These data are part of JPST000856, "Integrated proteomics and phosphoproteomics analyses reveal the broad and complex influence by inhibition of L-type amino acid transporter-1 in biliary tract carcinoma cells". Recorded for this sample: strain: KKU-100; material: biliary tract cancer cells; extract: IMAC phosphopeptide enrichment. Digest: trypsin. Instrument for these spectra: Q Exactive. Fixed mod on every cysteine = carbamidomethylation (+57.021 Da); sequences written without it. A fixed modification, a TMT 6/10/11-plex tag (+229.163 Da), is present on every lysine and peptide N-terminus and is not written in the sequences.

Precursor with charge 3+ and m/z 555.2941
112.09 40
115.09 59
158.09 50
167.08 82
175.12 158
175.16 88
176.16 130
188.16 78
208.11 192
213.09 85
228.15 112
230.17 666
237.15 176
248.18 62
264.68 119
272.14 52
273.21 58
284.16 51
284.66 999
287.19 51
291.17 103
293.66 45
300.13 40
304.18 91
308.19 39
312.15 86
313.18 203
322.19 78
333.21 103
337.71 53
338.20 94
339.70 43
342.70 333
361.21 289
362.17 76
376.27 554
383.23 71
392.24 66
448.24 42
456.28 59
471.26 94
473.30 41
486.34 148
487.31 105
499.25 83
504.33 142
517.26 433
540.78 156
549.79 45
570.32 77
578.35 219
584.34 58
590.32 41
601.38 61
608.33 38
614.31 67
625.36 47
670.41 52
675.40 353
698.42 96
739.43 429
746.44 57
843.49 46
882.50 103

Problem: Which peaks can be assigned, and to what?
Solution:
  175.12 y1
  486.34 y4
  698.42 y6
  882.50 y8
  473.30 b2
  237.15 b2(2+)
  158.09 y1-17
  456.28 b2-17
  228.15 b2-18(2+)
  584.34 b3-17
  342.70 b4-98(2+)
  540.78 b8-98(2+)
  590.32 b9-98(2+)
  112.09 imm(R-17)
  230.17 whole tag

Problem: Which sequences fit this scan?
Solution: SRQT(+79.97)PSPDVVLR
How sure: 99%

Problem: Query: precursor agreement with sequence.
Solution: A theoretical m/z of 555.2959 puts the error at -3.2 ppm.

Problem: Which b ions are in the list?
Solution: b2.